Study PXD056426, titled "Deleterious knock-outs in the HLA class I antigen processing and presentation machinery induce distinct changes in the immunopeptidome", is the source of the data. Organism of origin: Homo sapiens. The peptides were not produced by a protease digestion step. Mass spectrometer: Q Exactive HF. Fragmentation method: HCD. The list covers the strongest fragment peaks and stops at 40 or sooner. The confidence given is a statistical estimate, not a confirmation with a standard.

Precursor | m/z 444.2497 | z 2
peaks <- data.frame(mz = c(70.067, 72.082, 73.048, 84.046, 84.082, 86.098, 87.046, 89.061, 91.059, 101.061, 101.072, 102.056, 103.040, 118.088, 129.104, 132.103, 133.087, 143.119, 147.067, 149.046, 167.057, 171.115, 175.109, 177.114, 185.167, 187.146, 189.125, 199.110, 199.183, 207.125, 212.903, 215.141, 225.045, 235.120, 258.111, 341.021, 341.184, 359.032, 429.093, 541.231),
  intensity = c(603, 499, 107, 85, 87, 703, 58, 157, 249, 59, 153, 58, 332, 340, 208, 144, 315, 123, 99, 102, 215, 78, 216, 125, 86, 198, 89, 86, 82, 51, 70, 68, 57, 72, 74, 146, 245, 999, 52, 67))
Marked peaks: y1 +V (118.088) | y2 +G (175.109) | b2 +TL (215.141) | a2 (187.146) | GEA internal (258.111) | imm V (72.082) | imm E-H2O (84.046) | imm L/I (86.098) | imm Q (101.072) | imm E (102.056)
Proposed sequence: TLGEALQGV (moderate, 75%) / anything else (very low, 25%)